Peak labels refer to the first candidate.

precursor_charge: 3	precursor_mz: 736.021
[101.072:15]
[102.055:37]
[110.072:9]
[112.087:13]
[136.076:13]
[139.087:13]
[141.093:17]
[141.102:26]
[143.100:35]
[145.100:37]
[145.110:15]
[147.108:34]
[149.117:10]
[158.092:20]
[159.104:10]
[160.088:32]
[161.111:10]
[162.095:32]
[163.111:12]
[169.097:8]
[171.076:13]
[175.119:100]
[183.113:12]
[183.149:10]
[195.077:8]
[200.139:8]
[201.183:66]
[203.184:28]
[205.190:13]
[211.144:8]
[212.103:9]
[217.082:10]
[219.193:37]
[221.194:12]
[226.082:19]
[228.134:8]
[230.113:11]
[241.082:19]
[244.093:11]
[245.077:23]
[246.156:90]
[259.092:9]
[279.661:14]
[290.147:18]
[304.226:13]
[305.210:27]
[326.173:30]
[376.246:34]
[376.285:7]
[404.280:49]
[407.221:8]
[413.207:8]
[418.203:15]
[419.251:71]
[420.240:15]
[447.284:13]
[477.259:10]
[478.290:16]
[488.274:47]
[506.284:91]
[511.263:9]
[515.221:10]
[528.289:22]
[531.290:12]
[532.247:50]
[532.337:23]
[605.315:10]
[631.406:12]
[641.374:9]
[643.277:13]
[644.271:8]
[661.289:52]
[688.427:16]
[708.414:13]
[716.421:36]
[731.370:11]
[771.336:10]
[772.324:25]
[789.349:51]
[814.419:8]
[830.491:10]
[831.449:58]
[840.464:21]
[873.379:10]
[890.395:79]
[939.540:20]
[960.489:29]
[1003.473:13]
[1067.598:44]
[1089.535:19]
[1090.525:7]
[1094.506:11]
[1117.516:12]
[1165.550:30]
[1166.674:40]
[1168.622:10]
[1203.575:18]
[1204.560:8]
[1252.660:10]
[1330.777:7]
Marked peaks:
175.119,y1 +R
290.147,y2 +D
418.203,y3 +Q
532.247,y4 +N
661.289,y5 +E
789.349,y6 +Q
890.395,y7 +T
1003.473,y8 +L
1117.516,y9 +N
419.251,b1 +(itraq8)-N
506.284,b2 +S
716.421,b4 +PL
831.449,b5 +D
960.489,b6 +E
1089.535,b7 +E
1203.575,b8 +N
158.092,y1-NH3
515.221,y4-NH3
643.277,y5-H2O
644.271,y5-NH3
771.336,y6-H2O
772.324,y6-NH3
873.379,y7-NH3
488.274,b2-H2O
814.419,b5-NH3
478.290,a2
688.427,a4
326.173,PLD internal
101.072,imm Q
102.055,imm E
112.087,imm R-NH3
305.210,intact tag
Rank 1: (itraq8)-NSPLDEENLTQENQDR
Certainty: secure, 99%
Matched intensity: 45%
Backbone bonds with an ion: 14 of 15
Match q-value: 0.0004
From protein: Alpha-1-antichymotrypsin (SERPINA3, P01011)
Location: 26-41
Measured neutral mass: 2205.041 Da

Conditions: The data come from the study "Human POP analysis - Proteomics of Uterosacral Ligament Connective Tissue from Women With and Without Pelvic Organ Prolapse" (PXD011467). Sample species: Homo sapiens. The sample: material: uterosacral ligament connective tissue. The sample was digested using trypsin. Acquisition instrument: Q Exactive.